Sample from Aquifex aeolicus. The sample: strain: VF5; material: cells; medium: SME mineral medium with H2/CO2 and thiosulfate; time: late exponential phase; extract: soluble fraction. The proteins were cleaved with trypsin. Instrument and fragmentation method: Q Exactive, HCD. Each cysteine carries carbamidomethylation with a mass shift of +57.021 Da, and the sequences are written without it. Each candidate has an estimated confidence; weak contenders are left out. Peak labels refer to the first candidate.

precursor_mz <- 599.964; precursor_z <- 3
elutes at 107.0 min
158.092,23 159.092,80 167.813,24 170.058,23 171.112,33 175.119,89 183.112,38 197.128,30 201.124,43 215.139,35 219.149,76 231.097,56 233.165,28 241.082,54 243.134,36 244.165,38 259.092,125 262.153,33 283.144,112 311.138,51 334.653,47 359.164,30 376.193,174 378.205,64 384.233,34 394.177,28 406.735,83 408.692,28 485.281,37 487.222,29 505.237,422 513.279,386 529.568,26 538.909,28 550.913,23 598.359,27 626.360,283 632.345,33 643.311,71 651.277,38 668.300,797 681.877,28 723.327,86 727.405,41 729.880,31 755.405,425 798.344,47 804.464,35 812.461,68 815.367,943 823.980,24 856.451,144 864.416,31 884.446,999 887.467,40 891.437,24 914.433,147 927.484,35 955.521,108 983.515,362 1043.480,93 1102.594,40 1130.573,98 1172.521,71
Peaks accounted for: 175.119: y1 +R; 262.153: y2 +S; 376.193: y3 +N; 505.237: y4 +E; 668.300: y5 +Y; 334.653: y5++; 815.367: y6 +F; 914.433: y7 +V; 1043.480: y8 +E; 1172.521: y9 +E; 643.311: y10++ +I; 384.233: b3 +RIN; 513.279: b4 +E; 626.360: b5 +I; 755.405: b6 +E; 378.205: b6++; 884.446: b7 +E; 983.515: b8 +V; 1130.573: b9 +F; 158.092: y1-NH3; 359.164: y3-NH3; 487.222: y4-H2O; 651.277: y5-NH3; 798.344: y6-NH3; 485.281: a4; 727.405: a6; 856.451: a7; 955.521: a8; 1102.594: a9; 215.139: int. EI-CO; 231.097: int. EE-CO; 241.082: int. EE-H2O; 243.134: int. EI; 259.092: int. EE; 283.144: int. FY-CO; 311.138: int. FY
Candidate sequences:
1) RINEIEEVFYENSR 99%
Modified residues: none
Elemental formula: C78H120N22O27
Matched intensity: 86%
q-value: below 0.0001
Source protein: Tryptophan--tRNA ligase (trpS, O67115)
Protein positions: 362-375
Taxon: Aquifex aeolicus